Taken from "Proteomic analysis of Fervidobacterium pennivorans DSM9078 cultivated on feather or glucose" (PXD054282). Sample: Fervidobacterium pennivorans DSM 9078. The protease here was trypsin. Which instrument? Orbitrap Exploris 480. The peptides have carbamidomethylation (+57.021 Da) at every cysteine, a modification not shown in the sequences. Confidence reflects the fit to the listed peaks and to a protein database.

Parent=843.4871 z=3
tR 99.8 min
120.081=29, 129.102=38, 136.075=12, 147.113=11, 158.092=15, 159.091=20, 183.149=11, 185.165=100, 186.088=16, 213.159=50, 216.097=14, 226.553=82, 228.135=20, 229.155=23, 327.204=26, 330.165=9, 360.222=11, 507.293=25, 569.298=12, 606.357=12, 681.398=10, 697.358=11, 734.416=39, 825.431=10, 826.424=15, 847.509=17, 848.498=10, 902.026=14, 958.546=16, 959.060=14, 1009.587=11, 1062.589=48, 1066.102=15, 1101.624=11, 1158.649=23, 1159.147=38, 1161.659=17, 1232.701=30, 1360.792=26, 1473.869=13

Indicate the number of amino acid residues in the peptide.
Its length is 24 residues.

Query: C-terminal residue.
Lysine (K)

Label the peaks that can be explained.
m/z 147.113: y1 +K
m/z 360.222: y3 +NV
m/z 507.293: y4 +F
m/z 606.357: y5 +V
m/z 734.416: y7 +GA
m/z 847.509: y8 +L
m/z 1062.589: y10 +SQ
m/z 1161.659: y11 +V
m/z 1232.701: y12 +A
m/z 1360.792: y13 +K
m/z 1473.869: y14 +I
m/z 902.026: y17²⁺ +TDI
m/z 958.546: y18²⁺ +L
m/z 1066.102: y20²⁺ +NT
m/z 1101.624: y21²⁺ +A
m/z 1158.649: y22²⁺ +N
m/z 213.159: b2 +VL
m/z 327.204: b3 +N
m/z 129.102: y1-H2O
m/z 229.155: y2-NH3
m/z 185.165: a2
m/z 158.092: int. NA-CO
m/z 186.088: int. NA
m/z 216.097: int. NT
m/z 228.135: int. LN
m/z 330.165: int. LTD
m/z 120.081: imm F
m/z 1159.147: y22²⁺ 13C

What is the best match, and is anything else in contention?
VLNANTLTDIIKAVSQLGAVFNVK (prob. 99%)

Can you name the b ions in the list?
b2 and b3.

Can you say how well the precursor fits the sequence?
Against the calculated m/z of 843.4864, the error is +0.8 ppm.